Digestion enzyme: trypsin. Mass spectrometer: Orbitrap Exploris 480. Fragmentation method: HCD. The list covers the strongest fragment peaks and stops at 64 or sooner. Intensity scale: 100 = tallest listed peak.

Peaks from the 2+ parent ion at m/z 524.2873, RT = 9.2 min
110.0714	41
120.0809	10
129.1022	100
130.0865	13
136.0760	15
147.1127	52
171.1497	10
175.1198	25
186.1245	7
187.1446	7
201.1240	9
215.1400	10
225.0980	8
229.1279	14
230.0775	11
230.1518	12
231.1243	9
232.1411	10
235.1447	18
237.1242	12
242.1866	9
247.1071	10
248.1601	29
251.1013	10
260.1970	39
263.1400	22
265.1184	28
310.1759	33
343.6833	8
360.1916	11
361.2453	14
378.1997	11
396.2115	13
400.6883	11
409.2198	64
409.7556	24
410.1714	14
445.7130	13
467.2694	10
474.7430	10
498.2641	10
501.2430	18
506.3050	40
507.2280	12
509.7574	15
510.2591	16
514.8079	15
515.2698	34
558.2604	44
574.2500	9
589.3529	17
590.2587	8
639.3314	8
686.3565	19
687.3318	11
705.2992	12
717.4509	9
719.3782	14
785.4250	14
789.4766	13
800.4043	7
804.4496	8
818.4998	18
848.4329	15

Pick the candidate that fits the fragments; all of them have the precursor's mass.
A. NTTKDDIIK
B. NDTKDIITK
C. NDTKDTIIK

Choose B, NDTKDIITK.

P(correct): 99%
Assignments: 147.1127 y1, 248.1601 y2, 361.2453 y3, 589.3529 y5, 717.4509 y6, 818.4998 y7, 409.7556 y7^2, 467.2694 y8^2, 230.0775 b2, 574.2500 b5, 687.3318 b6, 800.4043 b7, 129.1022 y1-H2O, 130.0865 y1-NH3, 230.1518 y2-H2O